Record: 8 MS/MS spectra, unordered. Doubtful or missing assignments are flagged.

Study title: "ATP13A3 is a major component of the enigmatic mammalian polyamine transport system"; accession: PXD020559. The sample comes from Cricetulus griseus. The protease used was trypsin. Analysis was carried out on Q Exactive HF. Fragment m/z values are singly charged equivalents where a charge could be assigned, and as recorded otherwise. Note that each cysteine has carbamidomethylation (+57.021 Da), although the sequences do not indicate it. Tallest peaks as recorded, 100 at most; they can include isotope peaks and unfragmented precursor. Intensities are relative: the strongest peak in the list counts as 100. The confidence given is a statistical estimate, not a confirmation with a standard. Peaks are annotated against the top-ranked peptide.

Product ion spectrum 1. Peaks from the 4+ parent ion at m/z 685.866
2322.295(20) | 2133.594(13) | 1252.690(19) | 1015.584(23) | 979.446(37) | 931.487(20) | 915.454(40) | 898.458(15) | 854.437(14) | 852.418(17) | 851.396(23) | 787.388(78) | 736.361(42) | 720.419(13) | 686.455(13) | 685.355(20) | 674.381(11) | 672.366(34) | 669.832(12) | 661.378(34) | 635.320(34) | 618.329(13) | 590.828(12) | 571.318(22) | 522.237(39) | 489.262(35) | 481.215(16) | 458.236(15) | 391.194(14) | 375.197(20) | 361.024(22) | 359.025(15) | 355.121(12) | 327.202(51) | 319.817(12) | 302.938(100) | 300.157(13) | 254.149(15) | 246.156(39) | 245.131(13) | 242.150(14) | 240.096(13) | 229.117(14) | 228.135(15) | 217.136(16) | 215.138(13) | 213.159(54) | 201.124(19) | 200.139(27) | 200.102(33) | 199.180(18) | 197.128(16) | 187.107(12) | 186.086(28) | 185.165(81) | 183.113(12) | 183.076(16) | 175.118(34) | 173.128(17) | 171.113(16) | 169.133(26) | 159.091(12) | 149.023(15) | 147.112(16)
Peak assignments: y(1)+ +R at 175.118, y(2)+ +A at 246.156, y(3)+ +E at 375.197, y(4)+ +M[+15.9949] at 522.237, y(5)+ +L at 635.320, y(6)+ +T at 736.361, y(7)+ +D at 851.396, y(8)+ +Q at 979.446, b(2)+ +LV at 213.159, b(3)+ +N at 327.202, b(12)++ at 661.378, y(4)-CH4SO+ at 458.236, y(5)-CH4SO+ at 571.318, y(6)-CH4SO+ at 672.366, y(7)-CH4SO+ at 787.388, y(8)-CH4SO+ at 915.454, y(8)-H2O++ at 481.215, a(2)+ at 185.165, internal AAV at 242.150, internal NLY at 391.194
Best hit: LVNLYGLLHGLQAAVAQQDTLM[+15.9949]EAR
Reliability: very likely

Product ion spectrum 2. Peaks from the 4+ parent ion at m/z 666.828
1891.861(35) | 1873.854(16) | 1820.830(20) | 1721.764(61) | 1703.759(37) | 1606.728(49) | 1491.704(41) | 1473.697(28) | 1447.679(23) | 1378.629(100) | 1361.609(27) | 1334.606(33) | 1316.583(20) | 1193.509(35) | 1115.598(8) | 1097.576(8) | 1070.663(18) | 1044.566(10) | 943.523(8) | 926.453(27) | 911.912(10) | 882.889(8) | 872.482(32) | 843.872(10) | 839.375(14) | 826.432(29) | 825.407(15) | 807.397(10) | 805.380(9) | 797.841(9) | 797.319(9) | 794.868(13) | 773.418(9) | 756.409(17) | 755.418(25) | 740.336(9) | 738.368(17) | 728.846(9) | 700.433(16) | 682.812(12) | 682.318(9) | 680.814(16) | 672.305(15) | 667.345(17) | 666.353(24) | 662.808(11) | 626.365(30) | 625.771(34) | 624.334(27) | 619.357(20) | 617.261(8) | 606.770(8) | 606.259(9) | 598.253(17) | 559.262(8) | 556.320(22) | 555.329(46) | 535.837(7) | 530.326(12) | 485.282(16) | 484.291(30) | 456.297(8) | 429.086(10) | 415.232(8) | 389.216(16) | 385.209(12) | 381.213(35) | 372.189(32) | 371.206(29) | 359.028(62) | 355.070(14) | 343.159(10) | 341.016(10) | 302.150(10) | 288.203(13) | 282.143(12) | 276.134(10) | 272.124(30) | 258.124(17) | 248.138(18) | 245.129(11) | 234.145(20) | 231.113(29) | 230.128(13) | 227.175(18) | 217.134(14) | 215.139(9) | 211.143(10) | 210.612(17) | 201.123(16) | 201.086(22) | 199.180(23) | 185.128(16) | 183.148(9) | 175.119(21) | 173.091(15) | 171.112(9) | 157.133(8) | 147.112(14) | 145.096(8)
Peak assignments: y(1)+ +R at 175.119, y(10)+ at 1044.566, b(2)+ +IT at 215.139, b(14)+ at 1473.697, y(7)-H2O++ at 385.209
Best hit: ITTQSPLNQSSMNAM[+15.9949]GSLSILSPDR
Reliability: long shot
Lower-ranked matches: ITTQSPLNQSSM[+15.9949]NAMGSLSILSPDR (long shot)

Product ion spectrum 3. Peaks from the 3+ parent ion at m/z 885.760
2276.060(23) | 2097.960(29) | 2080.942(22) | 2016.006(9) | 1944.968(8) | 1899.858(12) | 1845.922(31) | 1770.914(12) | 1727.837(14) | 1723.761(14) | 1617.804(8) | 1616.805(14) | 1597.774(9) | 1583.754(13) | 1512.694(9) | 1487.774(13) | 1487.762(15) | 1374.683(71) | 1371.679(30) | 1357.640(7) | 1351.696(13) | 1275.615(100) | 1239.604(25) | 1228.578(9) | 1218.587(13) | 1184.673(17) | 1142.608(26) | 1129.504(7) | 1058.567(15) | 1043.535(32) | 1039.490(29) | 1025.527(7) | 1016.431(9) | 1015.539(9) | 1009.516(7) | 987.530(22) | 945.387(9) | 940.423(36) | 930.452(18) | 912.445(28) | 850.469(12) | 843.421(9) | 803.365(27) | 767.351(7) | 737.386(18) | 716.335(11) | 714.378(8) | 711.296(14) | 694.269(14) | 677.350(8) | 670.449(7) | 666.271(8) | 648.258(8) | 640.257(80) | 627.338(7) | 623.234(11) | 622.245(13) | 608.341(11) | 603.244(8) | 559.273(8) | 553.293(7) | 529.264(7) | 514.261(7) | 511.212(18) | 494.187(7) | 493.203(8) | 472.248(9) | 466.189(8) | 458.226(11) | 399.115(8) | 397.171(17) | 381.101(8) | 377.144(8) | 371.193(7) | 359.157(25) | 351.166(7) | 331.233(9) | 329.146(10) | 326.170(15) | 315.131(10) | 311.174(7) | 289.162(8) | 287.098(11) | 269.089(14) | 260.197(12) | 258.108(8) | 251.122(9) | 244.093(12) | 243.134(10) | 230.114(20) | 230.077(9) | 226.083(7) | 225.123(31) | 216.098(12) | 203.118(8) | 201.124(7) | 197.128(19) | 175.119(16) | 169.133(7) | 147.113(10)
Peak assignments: y(1)+ +K at 147.113, y(2)+ +L at 260.197, y(3)+ +A at 331.233, y(5)+ +NY at 608.341, y(6)+ +E at 737.386, y(7)+ +L at 850.469, y(8)+ +H at 987.530, y(9)+ +A at 1058.567, y(10)+ +C at 1218.587, y(11)+ +G at 1275.615, y(12)+ +V at 1374.683, y(13)+ +I at 1487.762, y(14)+ +E at 1616.805, y(16)+ +TQ at 1845.922, y(17)+ +V at 1944.968, y(18)+ +A at 2016.006, b(2)+ +[-17.0265]-QL at 225.123, b(4)+ +GD at 397.171, b(5)+ +N at 511.212, b(6)+ +E at 640.257, b(7)+ +A at 711.296, y(12)-NH3+ at 1357.640, y(15)-NH3+ at 1727.837, b(5)-H2O+ at 493.203, b(5)-NH3+ at 494.187, b(6)-H2O+ at 622.245, b(6)-NH3+ at 623.234, b(7)-NH3+ at 694.269, a(2)+ at 197.128, internal VT at 201.124, internal NE-CO at 216.098, internal NE-H2O at 226.083, internal DN at 230.077, internal TQ at 230.114, internal EI at 243.134, internal NE at 244.093, internal QE at 258.108, internal GDN at 287.098, internal NEA at 315.131, internal TQE at 359.157, internal QEI at 371.193, internal VTQE at 458.226, y(14)+ 13C at 1617.804
Best hit: [-17.0265]-QLGDNEAVTQEIVGCAHLENYALK
Reliability: near certain

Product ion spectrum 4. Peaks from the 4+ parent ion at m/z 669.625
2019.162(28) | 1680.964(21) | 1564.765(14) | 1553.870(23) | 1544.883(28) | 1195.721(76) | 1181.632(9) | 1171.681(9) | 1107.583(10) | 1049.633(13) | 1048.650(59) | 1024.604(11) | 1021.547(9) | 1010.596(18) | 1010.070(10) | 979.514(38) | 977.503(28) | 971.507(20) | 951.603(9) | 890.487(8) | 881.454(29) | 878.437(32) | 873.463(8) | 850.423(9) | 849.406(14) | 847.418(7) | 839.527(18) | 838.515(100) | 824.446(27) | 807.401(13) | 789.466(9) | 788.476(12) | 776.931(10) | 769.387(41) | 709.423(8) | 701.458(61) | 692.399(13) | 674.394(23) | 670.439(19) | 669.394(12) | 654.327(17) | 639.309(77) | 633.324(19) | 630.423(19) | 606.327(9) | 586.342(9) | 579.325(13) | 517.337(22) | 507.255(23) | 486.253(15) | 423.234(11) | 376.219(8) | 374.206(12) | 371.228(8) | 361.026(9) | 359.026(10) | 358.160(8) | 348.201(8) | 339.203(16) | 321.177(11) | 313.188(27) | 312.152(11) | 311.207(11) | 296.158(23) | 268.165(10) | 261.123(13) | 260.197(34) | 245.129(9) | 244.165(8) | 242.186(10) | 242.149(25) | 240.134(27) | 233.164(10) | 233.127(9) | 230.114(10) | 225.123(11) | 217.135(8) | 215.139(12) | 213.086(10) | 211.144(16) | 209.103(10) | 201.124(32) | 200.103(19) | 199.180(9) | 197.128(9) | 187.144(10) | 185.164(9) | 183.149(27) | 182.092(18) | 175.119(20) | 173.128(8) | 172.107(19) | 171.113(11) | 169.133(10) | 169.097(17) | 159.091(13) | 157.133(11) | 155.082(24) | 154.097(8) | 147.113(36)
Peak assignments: y(1)+ +K at 147.113, y(2)+ +L at 260.197, y(5)+ +TGV at 517.337, y(6)+ +I at 630.423, y(7)+ +A at 701.458, y(8)+ +H at 838.515, y(9)+ +I at 951.603, y(10)+ +P at 1048.650, y(11)+ +F at 1195.721, y(14)++ +LED at 776.931, y(15)+ +K at 1680.964, y(19)+ at 2019.162, b(2)+ +QA at 200.103, b(3)+ +L at 313.188, y(2)-H2O+ at 242.186, b(2)-H2O+ at 182.092, b(3)-NH3+ at 296.158, b(4)-H2O+ at 423.234, b(6)-H2O+ at 639.309, b(8)-H2O+ at 807.401, b(9)-H2O+ at 878.437, b(10)-H2O+ at 977.503, b(18)-NH3++ at 979.514, a(2)+ at 172.107, internal PA at 169.097, internal AV at 171.113, internal PI-CO at 183.149, internal IT-CO at 187.144, internal IT-H2O at 197.128, internal HA at 209.103, internal PI at 211.144, internal DP at 213.086, internal IT at 215.139, internal FP-CO at 217.135, internal QT at 230.114, internal PAA at 240.134, internal LQ at 242.149, internal FP at 245.129, internal PAAV at 339.203, internal PIH at 348.201, internal LED at 358.160, internal KLE at 371.228, internal KLED at 486.253
Best hit: QALQTDPAAVKLEDFPIHAITGVLK
Reliability: near certain

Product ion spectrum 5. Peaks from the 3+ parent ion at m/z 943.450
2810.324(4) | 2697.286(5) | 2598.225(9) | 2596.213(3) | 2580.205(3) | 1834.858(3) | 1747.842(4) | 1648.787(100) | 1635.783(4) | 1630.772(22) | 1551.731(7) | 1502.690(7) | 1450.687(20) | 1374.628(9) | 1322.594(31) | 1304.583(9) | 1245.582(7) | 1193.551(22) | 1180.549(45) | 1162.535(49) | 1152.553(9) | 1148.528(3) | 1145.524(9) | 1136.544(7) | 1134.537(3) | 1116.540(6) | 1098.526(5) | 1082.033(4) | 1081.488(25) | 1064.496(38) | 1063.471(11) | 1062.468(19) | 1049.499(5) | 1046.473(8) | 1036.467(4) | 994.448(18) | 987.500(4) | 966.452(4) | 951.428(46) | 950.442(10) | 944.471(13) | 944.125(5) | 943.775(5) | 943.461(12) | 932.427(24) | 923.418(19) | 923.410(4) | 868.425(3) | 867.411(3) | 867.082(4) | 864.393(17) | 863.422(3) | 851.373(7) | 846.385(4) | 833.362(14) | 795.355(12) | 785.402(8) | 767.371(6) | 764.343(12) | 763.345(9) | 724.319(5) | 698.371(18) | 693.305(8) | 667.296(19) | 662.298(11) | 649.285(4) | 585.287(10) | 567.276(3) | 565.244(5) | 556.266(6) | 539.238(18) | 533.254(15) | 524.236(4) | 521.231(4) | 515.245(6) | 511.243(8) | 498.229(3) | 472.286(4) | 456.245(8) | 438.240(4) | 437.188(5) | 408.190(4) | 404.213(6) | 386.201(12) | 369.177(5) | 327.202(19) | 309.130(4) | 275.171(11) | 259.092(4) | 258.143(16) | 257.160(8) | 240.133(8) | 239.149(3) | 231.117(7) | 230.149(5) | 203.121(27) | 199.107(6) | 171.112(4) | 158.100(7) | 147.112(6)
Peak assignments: y(1)+ +K at 147.112, y(2)+ +Q at 275.171, y(3)+ +E at 404.213, y(4)+ +E at 533.254, y(5)+ +E at 662.298, y(6)+ +T at 763.345, y(7)+ +T at 864.393, y(8)+ +S at 951.428, y(10)+ +EL at 1193.551, y(11)+ +E at 1322.594, y(12)+ +K at 1450.687, y(13)+ +T at 1551.731, y(14)+ +P at 1648.787, y(15)+ +V at 1747.842, y(25)+ at 2598.225, y(26)+ +V at 2697.286, b(2)+ +MV at 231.117, b(6)+ at 539.238, b(7)+ +Q at 667.296, b(8)+ +G at 724.319, b(9)+ +A at 795.355, b(10)+ +Q at 923.418, b(11)+ +A at 994.448, b(12)+ +S at 1081.488, b(13)+ +V at 1180.549, b(17)+ at 1635.783, y(2)-H2O+ at 257.160, y(2)-NH3+ at 258.143, y(3)-H2O+ at 386.201, y(4)-H2O+ at 515.245, y(7)-H2O+ at 846.385, y(11)-H2O+ at 1304.583, y(13)-H2O++ at 767.371, y(14)-H2O+ at 1630.772, y(21)-H2O++ at 1136.544, y(25)-H2O+ at 2580.205, b(6)-H2O+ at 521.231, b(7)-H2O+ at 649.285, b(13)-H2O+ at 1162.535, a(2)+ at 203.121, a(6)+ at 511.243, a(11)+ at 966.452, a(13)+ at 1152.553, internal PT-CO at 171.112, internal PT at 199.107, internal TK at 230.149, internal EE at 259.092, internal GGGH at 309.130, internal PTK at 327.202, internal PTKE at 456.245, internal PTKEE at 585.287, internal PTKEEL at 698.371
Best hit: MVGGGHQGAQASVPTKEELSTTEEEQK
Reliability: near certain

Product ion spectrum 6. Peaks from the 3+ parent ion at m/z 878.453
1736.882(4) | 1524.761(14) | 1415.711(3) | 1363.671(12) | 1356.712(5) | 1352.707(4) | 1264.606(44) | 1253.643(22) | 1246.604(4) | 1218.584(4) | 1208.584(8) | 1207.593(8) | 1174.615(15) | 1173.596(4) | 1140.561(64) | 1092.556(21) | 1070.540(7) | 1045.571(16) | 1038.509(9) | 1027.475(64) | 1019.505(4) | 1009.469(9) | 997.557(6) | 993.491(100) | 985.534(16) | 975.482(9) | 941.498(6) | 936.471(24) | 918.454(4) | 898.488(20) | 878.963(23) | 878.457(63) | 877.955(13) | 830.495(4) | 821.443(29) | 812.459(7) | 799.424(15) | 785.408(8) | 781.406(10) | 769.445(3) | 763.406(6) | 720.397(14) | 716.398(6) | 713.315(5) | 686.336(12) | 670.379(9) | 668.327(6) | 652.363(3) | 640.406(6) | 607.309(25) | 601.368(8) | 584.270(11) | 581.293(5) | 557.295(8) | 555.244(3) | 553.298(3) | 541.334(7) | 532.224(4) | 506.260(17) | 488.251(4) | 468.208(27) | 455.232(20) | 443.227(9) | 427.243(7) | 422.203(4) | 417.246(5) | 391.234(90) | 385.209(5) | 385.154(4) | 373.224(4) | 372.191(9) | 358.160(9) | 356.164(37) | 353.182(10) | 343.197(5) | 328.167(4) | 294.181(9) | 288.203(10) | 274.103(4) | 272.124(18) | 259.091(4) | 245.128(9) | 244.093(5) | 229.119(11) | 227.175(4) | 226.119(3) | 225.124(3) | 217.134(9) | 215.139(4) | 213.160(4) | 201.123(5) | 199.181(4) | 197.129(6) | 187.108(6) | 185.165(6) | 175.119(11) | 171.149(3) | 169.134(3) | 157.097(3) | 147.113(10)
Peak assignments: y(1)+ +K at 147.113, y(2)+ +F at 294.181, y(3)+ +P at 391.234, y(4)+ +D at 506.260, y(5)+ +T at 607.309, y(6)+ +I at 720.397, y(7)+ +T at 821.443, y(8)+ +D at 936.471, y(9)+ +G at 993.491, y(10)+ +V at 1092.556, y(11)+ +D at 1207.593, y(12)+ +G at 1264.606, y(13)+ +V at 1363.671, y(3)-H2O+ at 373.224, y(4)-H2O+ at 488.251, y(8)-H2O+ at 918.454, y(9)-H2O+ at 975.482, y(12)-H2O+ at 1246.604, b(9)-NH3+ at 1027.475, b(10)-NH3+ at 1140.561, b(11)-NH3+ at 1253.643, b(12)-NH3+ at 1352.707, b(14)-NH3+ at 1524.761, precursor+++ at 878.457, internal VG at 157.097, internal IV-CO at 185.165, internal TI-H2O at 197.129, internal IL-CO at 199.181, internal VE-CO at 201.123, internal IV at 213.160, internal TI at 215.139, internal PF-CO at 217.134, internal IL at 227.175, internal VE at 229.119, internal PF at 245.128, internal EE at 259.091, internal VGD at 272.124, internal GDT at 274.103, internal VEE at 358.160, internal LVGD at 385.209
Best hit: CIVVEEGKEILVGDVGDTITDPFK
Reliability: near certain

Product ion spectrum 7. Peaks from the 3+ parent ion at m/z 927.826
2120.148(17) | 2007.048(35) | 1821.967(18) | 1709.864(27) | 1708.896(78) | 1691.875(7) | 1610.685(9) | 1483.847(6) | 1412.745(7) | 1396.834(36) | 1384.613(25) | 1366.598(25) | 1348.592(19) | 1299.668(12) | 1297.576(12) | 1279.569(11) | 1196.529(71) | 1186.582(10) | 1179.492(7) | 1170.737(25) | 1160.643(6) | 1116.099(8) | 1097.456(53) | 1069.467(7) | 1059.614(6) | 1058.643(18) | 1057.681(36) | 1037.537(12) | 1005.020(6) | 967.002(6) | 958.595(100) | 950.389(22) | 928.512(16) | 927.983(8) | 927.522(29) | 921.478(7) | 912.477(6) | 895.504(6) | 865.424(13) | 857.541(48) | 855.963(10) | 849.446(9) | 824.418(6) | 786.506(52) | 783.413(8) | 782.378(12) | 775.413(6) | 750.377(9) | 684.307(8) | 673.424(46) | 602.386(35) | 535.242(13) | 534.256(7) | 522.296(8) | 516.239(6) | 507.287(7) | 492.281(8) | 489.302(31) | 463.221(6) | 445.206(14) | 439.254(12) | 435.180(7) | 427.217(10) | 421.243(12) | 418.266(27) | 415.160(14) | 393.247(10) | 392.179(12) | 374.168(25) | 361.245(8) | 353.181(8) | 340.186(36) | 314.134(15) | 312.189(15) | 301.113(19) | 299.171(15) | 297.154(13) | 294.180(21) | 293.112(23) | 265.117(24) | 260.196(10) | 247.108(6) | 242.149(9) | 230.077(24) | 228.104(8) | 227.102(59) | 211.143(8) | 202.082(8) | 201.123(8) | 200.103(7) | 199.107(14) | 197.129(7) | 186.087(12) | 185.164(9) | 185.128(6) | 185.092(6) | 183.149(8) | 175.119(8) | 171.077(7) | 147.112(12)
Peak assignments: y(1)+ +K at 147.112, y(2)+ +F at 294.180, y(3)+ +V at 393.247, y(3)++ at 197.129, y(4)+ +N at 507.287, y(6)+ +NE at 750.377, y(7)+ +V at 849.446, y(10)+ +EHA at 1186.582, y(11)+ +L at 1299.668, y(12)+ +L at 1412.745, y(15)+ +PAQ at 1708.896, y(16)+ +L at 1821.967, y(18)+ +GQ at 2007.048, y(19)+ +L at 2120.148, b(2)+ +EY at 293.112, b(3)+ +V at 392.179, b(4)+ +A at 463.221, b(5)+ +A at 534.256, b(18)++ at 967.002, y(15)-NH3+ at 1691.875, y(20)-NH3++ at 1116.099, b(3)-H2O+ at 374.168, b(4)-H2O+ at 445.206, b(5)-H2O+ at 516.239, a(2)+ at 265.117, internal VAA at 242.149, internal PAQ at 297.154, internal QLG at 299.171
Best hit: EYVAAQLGQLPAQLLEHAVNENVFK
Reliability: near certain
Likely co-fragmented peptide: NDANPETHAFVTSPEIVTALAIAGTLK (3+), giving b(2)+ at 230.077, y(2)+ at 260.196, b(3)+ at 301.113, y(3)+ at 361.245, y(4)+ at 418.266, y(5)+ at 489.302, y(6)+ at 602.386, y(7)+ at 673.424, y(8)+ at 786.506, y(9)+ at 857.541, b(9)+ at 950.389, y(10)+ at 958.595, b(10)+ at 1097.456, y(12)+ at 1170.737, b(11)+ at 1196.529, b(12)+ at 1297.576, b(13)+ at 1384.613, y(14)+ at 1396.834

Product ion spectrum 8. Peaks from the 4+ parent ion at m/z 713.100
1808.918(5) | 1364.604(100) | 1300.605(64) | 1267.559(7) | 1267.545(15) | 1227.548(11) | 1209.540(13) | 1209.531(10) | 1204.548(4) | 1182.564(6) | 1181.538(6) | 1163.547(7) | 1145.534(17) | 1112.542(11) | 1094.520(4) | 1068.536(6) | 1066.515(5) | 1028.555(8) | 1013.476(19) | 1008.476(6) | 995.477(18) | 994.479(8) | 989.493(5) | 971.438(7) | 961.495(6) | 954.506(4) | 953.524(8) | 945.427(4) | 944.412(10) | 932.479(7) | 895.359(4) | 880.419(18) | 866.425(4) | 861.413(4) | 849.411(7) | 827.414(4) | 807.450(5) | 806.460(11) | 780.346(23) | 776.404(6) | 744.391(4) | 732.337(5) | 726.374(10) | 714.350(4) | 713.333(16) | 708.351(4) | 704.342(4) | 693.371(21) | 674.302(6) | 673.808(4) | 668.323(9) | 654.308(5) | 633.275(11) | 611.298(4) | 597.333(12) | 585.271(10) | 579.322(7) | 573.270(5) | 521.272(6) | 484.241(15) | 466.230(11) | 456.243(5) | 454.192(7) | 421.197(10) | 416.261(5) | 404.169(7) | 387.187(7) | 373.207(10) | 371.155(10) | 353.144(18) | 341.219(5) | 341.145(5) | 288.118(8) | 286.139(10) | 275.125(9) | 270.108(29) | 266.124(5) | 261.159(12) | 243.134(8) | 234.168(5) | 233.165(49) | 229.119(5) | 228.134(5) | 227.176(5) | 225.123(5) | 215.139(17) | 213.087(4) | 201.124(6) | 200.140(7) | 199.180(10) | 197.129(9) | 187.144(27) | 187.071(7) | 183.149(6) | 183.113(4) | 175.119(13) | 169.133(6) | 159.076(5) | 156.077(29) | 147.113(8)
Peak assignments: y(1)+ +H at 156.077, y(3)+ +QH at 421.197, y(5)+ +PD at 633.275, y(6)+ +F at 780.346, y(7)+ +D at 895.359, y(10)+ +PM[+15.9949]K at 1267.559, y(11)+ +P at 1364.604, b(2)+ +IF at 261.159, b(7)+ at 744.391, y(2)-H2O+ at 275.125, y(3)-NH3+ at 404.169, y(11)-CH4SO+ at 1300.605, y(11)-H2O++ at 673.808, y(11)-NH3++ at 674.302, b(7)-H2O+ at 726.374, b(17)-H2O+ at 1808.918, a(2)+ at 233.165, internal PGD at 270.108, internal GEV at 286.139, internal ETG at 288.118, internal PDQ at 341.145, internal PGDT at 371.155, internal GDTI at 387.187, internal PGDTI at 484.241, internal PPM[+15.9949]KD at 585.271, internal PPM[+15.9949]KDF at 732.337, a(2)+ 13C at 234.168
Best hit: IFPGDTILETGEVIPPM[+15.9949]KDFPDQHH
Reliability: very likely